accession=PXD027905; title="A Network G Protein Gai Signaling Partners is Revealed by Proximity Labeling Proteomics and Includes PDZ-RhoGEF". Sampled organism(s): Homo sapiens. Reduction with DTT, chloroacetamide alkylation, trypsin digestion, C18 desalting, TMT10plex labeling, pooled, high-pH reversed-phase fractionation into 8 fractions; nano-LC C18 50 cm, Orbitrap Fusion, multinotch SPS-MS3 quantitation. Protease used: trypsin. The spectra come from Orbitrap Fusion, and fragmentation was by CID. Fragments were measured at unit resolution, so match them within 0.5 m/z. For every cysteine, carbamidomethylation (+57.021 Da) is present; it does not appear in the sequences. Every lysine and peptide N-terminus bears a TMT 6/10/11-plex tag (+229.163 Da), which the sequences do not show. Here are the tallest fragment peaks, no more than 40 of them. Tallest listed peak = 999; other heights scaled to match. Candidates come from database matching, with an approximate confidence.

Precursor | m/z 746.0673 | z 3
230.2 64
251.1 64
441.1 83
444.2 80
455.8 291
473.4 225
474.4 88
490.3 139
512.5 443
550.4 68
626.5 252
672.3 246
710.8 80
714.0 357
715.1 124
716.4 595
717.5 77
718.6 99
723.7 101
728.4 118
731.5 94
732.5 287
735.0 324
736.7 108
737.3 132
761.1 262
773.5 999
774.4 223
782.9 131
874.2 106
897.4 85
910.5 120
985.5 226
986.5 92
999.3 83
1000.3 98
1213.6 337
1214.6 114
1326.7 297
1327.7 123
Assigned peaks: none
Likeliest peptide: unidentified
Measured neutral mass: 2235.180 Da